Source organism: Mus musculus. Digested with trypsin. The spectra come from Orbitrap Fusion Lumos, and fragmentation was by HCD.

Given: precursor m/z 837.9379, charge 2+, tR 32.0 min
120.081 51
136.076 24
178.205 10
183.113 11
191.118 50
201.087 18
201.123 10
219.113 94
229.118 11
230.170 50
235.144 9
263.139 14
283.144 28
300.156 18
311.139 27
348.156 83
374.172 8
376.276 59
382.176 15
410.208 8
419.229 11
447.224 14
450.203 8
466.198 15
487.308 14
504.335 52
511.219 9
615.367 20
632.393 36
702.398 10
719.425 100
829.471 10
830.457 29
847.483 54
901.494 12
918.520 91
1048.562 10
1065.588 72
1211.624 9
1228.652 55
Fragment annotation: 120.081 [imm. F], 136.076 [imm. Y], 191.118 [a2], 201.087 [int AE], 201.123 [int EV-CO], 219.113 [b2], 229.118 [int EV], 230.170 [intact tag], 235.144 [int VY-CO], 263.139 [int VY], 283.144 [int YF-CO], 300.156 [int AEV], 311.139 [int YF], 348.156 [b3], 376.276 [y1], 382.176 [int YFA], 410.208 [int VYF], 419.229 [a4], 447.224 [b4], 487.308 [y2-NH3], 504.335 [y2], 615.367 [y3-NH3], 632.393 [y3], 702.398 [y4-NH3], 719.425 [y4], 829.471 [y5-H2O], 830.457 [y5-NH3], 847.483 [y5], 901.494 [y6-NH3], 918.520 [y6], 1048.562 [y7-NH3], 1065.588 [y7], 1211.624 [y8-NH3], 1228.652 [y8]
Sequences that fit:
1) FAEVYFAQSQQK[TMT6plex] (0.99)
Modifications: a TMT 6/10/11-plex tag on K12
Calculated mass: 1673.8616 Da
Precursor error: -0.2 ppm
Explained intensity: 95%
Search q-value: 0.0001
Source protein: Malectin (Mlec, Q6ZQI3)
Residues: 126-137
Neutral mass: 1673.861 Da